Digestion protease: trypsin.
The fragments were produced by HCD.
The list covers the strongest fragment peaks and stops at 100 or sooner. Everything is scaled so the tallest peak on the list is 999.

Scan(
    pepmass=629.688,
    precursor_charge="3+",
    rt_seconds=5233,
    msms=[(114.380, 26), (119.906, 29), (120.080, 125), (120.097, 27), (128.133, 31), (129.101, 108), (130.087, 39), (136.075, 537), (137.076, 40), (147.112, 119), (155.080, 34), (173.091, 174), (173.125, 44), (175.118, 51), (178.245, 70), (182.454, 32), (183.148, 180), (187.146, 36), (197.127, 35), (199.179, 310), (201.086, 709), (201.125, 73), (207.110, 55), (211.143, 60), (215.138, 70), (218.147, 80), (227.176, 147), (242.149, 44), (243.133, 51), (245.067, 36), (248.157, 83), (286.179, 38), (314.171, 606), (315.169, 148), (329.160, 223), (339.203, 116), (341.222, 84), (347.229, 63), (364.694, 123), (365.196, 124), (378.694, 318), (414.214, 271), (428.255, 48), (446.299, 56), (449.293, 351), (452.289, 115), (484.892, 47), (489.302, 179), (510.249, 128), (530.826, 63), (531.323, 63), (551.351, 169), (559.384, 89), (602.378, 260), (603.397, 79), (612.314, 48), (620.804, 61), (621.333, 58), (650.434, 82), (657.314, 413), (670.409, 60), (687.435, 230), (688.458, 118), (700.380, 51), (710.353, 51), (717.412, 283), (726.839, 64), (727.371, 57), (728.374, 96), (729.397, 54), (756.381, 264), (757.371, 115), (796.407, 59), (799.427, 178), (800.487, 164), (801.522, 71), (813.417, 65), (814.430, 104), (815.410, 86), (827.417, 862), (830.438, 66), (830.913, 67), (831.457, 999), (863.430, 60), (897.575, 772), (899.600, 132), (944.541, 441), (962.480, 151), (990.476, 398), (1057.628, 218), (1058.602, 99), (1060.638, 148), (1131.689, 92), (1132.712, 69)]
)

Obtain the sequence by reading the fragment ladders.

Neutral mass 1886.042 Da (precursor m/z 629.688, 3+).

Reading from the C-terminal end, the y series starts at water plus a proton (19.018):
y1 147.112: +128.094 = K
y2 248.157: +101.045 = T
y3 347.229: +99.072 = V
y4 446.299: +99.070 = V
y5 559.384: +113.085 = L/I
y6 687.435: +128.051 = Q
y8 897.575: +210.140 = possibly L/I + P (order not shown)
y9 1060.638: +163.063 = Y
y10 1131.689: +71.051 = A
From the final y ion to the whole peptide (MH+): 755.36 = a gap, not read here

b series from the N-terminal end, starting value H+ (1.007):
b ion 510.249: +509.242 = a gap, not read here
b ion 657.314: +147.065 = F
b ion 756.381: +99.067 = V
b ion 827.417: +71.036 = A
b ion 990.476: +163.059 = Y

What the steps support is [509.242 Da]FVAY[210.140 Da]QLVVTK; they leave the rest open. Each L may be isoleucine.

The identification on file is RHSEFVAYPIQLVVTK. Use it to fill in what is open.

509.242: RHSE, 509.235 by calculation
210.140: PI, 210.137 by calculation
Whole peptide: calculated 1886.041 Da, measured 1886.042.

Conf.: 0.99
Annotation:
  147.112 y1 +K
  248.157 y2 +T
  347.229 y3 +V
  446.299 y4 +V
  559.384 y5 +L
  687.435 y6 +Q
  897.575 y8 +PI
  449.293 y8^2+
  1060.638 y9 +Y
  530.826 y9^2+
  1131.689 y10 +A
  510.249 b4
  657.314 b5 +F
  329.160 b5^2+
  756.381 b6 +V
  378.694 b6^2+
  827.417 b7 +A
  414.214 b7^2+
  990.476 b8 +Y
  129.101 y1-18
  130.087 y1-17
  215.138 y4-17^2+
  670.409 y6-17
  799.427 a7
  339.203 PIQ internal
  341.222 QLV internal
  452.289 PIQL internal
  120.080 imm(F)
  136.075 imm(Y)
  137.076 imm(Y) M+1
  531.323 y9^2+ M+1